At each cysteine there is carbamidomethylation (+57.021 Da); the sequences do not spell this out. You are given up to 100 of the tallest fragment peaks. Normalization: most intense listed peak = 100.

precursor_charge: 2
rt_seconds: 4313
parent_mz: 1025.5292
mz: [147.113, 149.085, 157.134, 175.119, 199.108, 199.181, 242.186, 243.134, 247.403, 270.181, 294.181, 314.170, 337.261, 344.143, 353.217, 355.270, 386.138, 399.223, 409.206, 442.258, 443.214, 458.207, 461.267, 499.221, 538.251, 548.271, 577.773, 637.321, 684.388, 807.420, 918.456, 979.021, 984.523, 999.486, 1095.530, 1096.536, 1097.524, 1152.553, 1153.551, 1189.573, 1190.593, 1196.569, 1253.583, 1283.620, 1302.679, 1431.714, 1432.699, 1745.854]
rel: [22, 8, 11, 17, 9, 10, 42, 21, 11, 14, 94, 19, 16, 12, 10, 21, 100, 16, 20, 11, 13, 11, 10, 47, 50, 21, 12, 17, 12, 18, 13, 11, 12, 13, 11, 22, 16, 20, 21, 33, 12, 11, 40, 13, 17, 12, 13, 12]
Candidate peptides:
1) LKLEAELGNM[+15.9949]QGLVEDFK (confidence 99%)
Precursor error: -0.7 ppm
Intensity explained: 47%
Backbone bonds with an ion: 11 of 17
Protein match: Keratin, type II cytoskeletal 8 (KRT8, P05787)
Position in protein: 159-176
Organism: Homo sapiens
Precursor neutral mass: 2049.044 Da
Residues the ladder does not order: L1-K2, E4-E6, N9-Q11, G12-L13
Peaks accounted for: y1 = 147.113, b2 = 242.186, internal GLV = 270.181, y2 = 294.181, internal LEA = 314.170, b3-H2O = 337.261, internal VED = 344.143, b3 = 355.270, internal GLVE = 399.223, y3 = 409.206, internal LEAE = 443.214, y4 = 538.251, y5 = 637.321, b6 = 684.388, y7 = 807.420, y8-NH3 = 918.456, y10 = 1196.569, y11 = 1253.583, b12-NH3 = 1283.620, y13-CH4SO = 1431.714

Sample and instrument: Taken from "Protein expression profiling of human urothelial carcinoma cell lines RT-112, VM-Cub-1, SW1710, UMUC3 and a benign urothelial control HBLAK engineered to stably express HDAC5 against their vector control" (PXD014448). Organism: Homo sapiens. Experimental condition: strain: RT-112; material: cultured cells; genotype: empty vector control; health: urothelial carcinoma; medium: DMEM GlutaMAX with 10% fetal calf serum. The digesting enzyme was trypsin. Run on Q Exactive, fragmented with HCD.